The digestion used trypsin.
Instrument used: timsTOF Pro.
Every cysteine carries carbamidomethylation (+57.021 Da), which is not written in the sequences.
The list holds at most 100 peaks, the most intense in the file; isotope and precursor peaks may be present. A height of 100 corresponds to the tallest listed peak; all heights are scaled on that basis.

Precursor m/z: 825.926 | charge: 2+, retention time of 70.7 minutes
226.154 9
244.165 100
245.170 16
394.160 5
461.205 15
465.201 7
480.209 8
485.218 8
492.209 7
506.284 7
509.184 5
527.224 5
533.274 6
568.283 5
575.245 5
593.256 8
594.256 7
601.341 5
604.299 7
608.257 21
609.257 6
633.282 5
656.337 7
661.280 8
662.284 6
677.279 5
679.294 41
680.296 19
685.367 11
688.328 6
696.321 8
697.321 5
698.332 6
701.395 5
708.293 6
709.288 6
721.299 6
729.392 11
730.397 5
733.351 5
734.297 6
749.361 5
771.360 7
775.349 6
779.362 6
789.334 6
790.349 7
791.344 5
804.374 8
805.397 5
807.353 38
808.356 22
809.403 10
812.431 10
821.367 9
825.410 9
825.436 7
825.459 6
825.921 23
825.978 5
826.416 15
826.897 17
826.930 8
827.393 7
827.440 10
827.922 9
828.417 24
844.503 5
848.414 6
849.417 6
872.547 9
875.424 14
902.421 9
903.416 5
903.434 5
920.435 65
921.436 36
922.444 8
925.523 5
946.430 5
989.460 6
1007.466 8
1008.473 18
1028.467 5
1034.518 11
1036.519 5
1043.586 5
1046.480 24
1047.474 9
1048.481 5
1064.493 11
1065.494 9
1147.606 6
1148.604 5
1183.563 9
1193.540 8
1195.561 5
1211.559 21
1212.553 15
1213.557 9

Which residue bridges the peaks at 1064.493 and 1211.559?
Gap of 147.066 observed, consistent with residue mass 147.068 for phenylalanine (F).

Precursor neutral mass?
Mass (neutral) 1649.837 Da, computed as (m/z − 1.00728) × 2.

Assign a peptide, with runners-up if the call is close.
  DVTYEAQLSGFPVPK: 0.99

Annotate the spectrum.
  226.154 y2-18
  244.165 y2
  245.170 y2 13C
  394.160 TYE internal
  461.205 b4-18
  465.201 TYEA internal
  492.209 YEAQ internal
  608.257 b5
  609.257 b5 13C
  661.280 b6-18
  662.284 b6-18 13C
  679.294 b6
  680.296 b6 13C
  779.362 a7
  789.334 b7-18
  807.353 b7
  808.356 b7 13C
  825.921 precursor^2
  826.416 precursor^2 13C
  844.503 y8
  902.421 b8-18
  920.435 b8
  921.436 b8 13C
  922.444 b8 13C2
  989.460 b9-18
  1007.466 b9
  1043.586 y10
  1046.480 b10-18
  1064.493 b10
  1065.494 b10 13C
  1183.563 a11
  1193.540 b11-18
  1211.559 b11
  1212.553 b11 13C
  1213.557 b11 13C2

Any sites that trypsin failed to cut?
Count: 0.

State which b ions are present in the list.
b5, b6, b7, b8, b9, b10 and b11.

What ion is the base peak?
The signal at m/z 244.165 corresponds to y2, namely the last 2 residues (PK), charge 1+.

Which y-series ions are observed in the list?
y2, y8 and y10.